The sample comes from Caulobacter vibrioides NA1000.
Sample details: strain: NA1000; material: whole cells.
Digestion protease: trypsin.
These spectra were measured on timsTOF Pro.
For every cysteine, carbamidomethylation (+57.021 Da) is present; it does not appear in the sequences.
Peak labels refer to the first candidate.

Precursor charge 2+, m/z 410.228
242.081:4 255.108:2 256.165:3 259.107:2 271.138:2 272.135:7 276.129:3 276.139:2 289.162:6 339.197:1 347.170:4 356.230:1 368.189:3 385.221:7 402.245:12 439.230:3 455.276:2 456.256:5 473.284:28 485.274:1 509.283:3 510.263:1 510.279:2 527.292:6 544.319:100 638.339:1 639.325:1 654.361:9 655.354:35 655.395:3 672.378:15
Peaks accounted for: 289.162 is y2, 402.245 is y3, 473.284 is y4, 544.319 is y5, 672.378 is y6, 347.170 is b3, 272.135 is y2-NH3, 385.221 is y3-NH3, 456.256 is y4-NH3, 527.292 is y5-NH3, 655.354 is y6-NH3, 259.107 is b2-NH3, 256.165 is AAL internal, 271.138 is QAA internal
Candidate: FQAALNR (prob. 99%)
Mods: none | Monoisotopic mass: 818.4399 Da | Share of listed intensity explained: 85% | Bonds covered: 5 of 6 | Source protein: TonB-dependent outer membrane receptor (CCNA_01034, A0A0H3C8G9) | Neutral mass: 818.441 Da | Stretches of unproven order: N6-R7